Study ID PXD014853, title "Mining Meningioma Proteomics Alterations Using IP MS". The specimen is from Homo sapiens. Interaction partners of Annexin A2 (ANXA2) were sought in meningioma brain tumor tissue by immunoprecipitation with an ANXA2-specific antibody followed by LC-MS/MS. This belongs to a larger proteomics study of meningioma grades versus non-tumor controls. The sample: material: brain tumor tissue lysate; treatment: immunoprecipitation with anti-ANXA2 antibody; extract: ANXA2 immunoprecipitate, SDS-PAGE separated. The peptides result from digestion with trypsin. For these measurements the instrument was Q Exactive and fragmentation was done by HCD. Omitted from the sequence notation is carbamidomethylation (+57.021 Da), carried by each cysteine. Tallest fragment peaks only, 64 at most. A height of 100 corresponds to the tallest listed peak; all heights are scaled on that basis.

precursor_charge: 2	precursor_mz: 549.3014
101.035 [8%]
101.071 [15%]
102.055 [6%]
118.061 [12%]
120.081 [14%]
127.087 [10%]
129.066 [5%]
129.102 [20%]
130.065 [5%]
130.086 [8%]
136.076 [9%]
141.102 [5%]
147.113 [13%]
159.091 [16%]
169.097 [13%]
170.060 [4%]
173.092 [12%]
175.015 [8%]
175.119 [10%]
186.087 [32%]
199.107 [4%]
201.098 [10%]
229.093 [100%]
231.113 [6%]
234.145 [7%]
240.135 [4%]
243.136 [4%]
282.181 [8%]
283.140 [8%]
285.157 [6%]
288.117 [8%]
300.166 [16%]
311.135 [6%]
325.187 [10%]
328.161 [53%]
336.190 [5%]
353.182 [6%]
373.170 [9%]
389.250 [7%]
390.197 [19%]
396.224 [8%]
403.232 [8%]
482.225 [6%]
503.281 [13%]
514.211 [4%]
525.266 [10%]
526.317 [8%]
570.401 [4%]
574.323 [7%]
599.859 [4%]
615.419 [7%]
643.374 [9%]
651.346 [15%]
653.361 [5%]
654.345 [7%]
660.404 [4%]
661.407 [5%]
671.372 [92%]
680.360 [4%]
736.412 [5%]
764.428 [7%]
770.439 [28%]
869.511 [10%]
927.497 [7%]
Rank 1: [Carbamyl]-GQVVPALNEK, probability 0.90
Monoisotopic mass: 1096.5877 Da; Error: +0.5 ppm; Source protein: Carboxypeptidase N subunit 2 (CPN2, P22792); Species: Homo sapiens; Order not fixed by the main ion series: N8-E9
Interpreted peaks: 101.035 = b1, 101.071 = immonium Q, 102.055 = immonium E, 129.102 = y1-H2O, 130.086 = y1-NH3, 141.102 = internal-PA-CO, 147.113 = y1, 169.097 = internal-PA, 201.098 = a2, 229.093 = b2, 282.181 = internal-PAL, 300.166 = a3, 311.135 = b3-NH3, 328.161 = b3, 336.190 = y6^2, 373.170 = y3-NH3, 390.197 = y3, 396.224 = internal-PALN, 503.281 = y4, 525.266 = internal-PALNE, 574.323 = y5, 653.361 = y6-H2O, 654.345 = y6-NH3, 671.372 = y6, 770.439 = y7, 869.511 = y8